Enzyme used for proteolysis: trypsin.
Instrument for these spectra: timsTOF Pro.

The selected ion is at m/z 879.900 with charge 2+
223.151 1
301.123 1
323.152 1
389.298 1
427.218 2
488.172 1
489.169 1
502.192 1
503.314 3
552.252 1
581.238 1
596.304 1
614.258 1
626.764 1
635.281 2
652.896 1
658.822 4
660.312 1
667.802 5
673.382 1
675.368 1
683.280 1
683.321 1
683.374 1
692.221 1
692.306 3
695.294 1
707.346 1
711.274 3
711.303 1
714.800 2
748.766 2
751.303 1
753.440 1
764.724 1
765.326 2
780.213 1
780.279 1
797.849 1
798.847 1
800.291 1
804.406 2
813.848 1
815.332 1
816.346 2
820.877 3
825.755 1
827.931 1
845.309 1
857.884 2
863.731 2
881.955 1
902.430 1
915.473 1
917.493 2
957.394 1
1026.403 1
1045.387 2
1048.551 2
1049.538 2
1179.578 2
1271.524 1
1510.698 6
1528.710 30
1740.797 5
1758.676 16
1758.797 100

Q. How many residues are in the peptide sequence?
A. 15 residues.

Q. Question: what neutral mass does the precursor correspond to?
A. 1757.785 Da. Working: subtract the proton mass 1.00728 from the m/z, then multiply by 2.

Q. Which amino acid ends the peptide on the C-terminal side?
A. Lysine, written K.

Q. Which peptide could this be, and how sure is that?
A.
#1 TEPDHMMLEGDDKLK [secure]

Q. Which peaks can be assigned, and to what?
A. y4+ at 503.314, y6+ +GD at 675.368, y7+ +E at 804.406, y8+ +L at 917.493, y9+ +M at 1048.551, y10+ +M at 1179.578, y11++ +H at 658.822, y13+ +PD at 1528.710, b6+ at 711.274, y13-H2O+ at 1510.698, y14-NH3++ at 820.877, b14-H2O++ at 797.849, a6+ at 683.280, prec+ at 1758.797